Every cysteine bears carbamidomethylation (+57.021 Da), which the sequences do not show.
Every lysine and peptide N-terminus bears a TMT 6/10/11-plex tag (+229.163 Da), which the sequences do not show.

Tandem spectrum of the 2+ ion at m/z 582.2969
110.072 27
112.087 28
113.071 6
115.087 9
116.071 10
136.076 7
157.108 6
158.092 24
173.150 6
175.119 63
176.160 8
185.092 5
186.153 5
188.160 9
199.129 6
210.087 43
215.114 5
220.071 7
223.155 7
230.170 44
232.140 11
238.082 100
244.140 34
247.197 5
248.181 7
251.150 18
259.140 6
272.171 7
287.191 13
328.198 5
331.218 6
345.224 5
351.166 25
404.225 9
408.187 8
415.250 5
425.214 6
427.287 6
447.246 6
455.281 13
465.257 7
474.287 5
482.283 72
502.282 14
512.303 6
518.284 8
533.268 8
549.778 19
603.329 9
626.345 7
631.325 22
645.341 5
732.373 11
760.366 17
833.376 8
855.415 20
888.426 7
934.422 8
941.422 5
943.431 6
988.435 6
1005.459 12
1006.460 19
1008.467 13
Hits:
1) TGNEEQTR (prob. 99%)
PTMs: only the fixed ones
Calculated mass: 1162.5781 Da
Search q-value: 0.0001
From protein: NIF3-like protein 1 (NIF3L1, Q9GZT8)
Residues: 201-208
Observed mass: 1162.579 Da
Order not fixed by the main ion series: G2-N3
Annotated peaks:
110.072 27 ?
112.087 28 imm(R-NH3)
113.071 6 ?
115.087 9 ?
116.071 10 ?
136.076 7 ?
157.108 6 y1-H2O+
158.092 24 y1-NH3+
173.150 6 ?
175.119 63 y1+
176.160 8 ?
185.092 5 ?
186.153 5 ?
188.160 9 ?
199.129 6 ?
210.087 43 ?
215.114 5 ?
220.071 7 ?
223.155 7 ?
230.170 44 intact tag
232.140 11 ?
238.082 100 ?
244.140 34 ?
247.197 5 ?
248.181 7 ?
251.150 18 ?
259.140 6 y2-NH3+
272.171 7 ?
287.191 13 ?
328.198 5 ?
331.218 6 b1+
345.224 5 ?
351.166 25 ?
404.225 9 y3+
408.187 8 y7-H2O++
415.250 5 ?
425.214 6 ?
427.287 6 ?
447.246 6 ?
455.281 13 ?
465.257 7 ?
474.287 5 a3+
482.283 72 ?
502.282 14 b3+
512.303 6 ?
518.284 8 ?
533.268 8 y4+
549.778 19 ?
603.329 9 a4+
626.345 7 ?
631.325 22 b4+
645.341 5 ?
732.373 11 a5+
760.366 17 b5+
833.376 8 y7+
855.415 20 ?
888.426 7 b6+
934.422 8 ?
941.422 5 ?
943.431 6 ?
988.435 6 ?
1005.459 12 ?
1006.460 19 ?
1008.467 13 ?

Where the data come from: The analysed material came from Homo sapiens. Proteolysis: trypsin. Setup: Q Exactive HF, HCD.